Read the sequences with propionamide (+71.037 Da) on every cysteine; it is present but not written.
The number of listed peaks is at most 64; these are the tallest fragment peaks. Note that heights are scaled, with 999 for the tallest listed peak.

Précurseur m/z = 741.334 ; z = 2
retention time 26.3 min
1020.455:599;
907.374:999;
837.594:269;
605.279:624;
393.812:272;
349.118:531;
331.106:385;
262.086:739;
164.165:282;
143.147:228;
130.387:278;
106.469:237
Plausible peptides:
  M[Oxidation]NSLLGCAPHQHS, 90%
Chemical formula: C60H96N20O20S2
Calculated mass: 1480.6551 Da
Backbone bonds with an ion: 4 of 12
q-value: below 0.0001
Measured neutral mass: 1480.653 Da
Residues whose order the peaks leave open: M1-N2, G6-A8, P9-S13
Interpreted peaks:
1020.455:599 ?;
907.374:999 y8;
837.594:269 ?;
605.279:624 y5;
393.812:272 ?;
349.118:531 b3;
331.106:385 b3-H2O;
262.086:739 b2;
164.165:282 ?;
143.147:228 ?;
130.387:278 ?;
106.469:237 ?

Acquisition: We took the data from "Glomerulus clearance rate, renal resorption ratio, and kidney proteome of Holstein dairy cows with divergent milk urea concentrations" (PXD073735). The analysed material came from Bos taurus. The sample: strain: German Holstein; material: kidney cortex and medulla; medium: total mixed ration, 15% crude protein. Proteolysis: trypsin. Instrument for these spectra: Q Exactive HF.